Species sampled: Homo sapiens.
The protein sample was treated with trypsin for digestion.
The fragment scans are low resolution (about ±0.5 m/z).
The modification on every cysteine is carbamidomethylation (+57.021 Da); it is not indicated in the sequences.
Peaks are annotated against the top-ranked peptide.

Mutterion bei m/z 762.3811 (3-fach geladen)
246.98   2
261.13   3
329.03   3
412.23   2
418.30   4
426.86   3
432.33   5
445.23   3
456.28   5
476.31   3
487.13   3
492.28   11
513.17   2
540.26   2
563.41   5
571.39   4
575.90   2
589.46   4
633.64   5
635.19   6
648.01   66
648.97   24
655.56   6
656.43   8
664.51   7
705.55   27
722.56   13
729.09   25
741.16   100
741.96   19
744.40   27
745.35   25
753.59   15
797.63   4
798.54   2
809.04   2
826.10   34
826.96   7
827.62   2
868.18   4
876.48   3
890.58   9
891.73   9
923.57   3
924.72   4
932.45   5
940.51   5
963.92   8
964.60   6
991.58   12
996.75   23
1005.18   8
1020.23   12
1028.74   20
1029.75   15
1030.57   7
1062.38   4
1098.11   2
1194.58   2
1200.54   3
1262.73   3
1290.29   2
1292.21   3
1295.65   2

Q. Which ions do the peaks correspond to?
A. {"655.56": "y7", "996.75": "y11", "575.90": "y13^2 +PG", "648.01": "y15^2 +SG", "705.55": "y16^2 +D", "741.16": "y17^2 +A", "797.63": "y18^2 +L", "826.10": "y19^2 +G", "890.58": "y20^2 +E", "963.92": "y21^2 +M[+15.9949]", "1028.74": "y22^2 +E", "635.19": "b5", "876.48": "b8 +GLA", "991.58": "b9 +D", "729.09": "b16-18^2 or y23^3"}

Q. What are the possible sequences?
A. {"TKEM[+15.9949]EGLADSGPGGAGRPAAVAAR": "99%"}

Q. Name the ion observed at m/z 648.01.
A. Ion y15^2 is the peak at m/z 648.01: the last 15 residues (SGPGGAGRPAAVAAR), charge 2+.

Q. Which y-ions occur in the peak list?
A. y7, y11, y13, y15, y16, y17, y18, y19, y20, y21 and y22.

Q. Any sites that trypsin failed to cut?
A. The chain stayed uncut after K2, which makes 1.

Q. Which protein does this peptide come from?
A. Protein capicua homolog (CIC, Q96RK0), residues 529 to 552.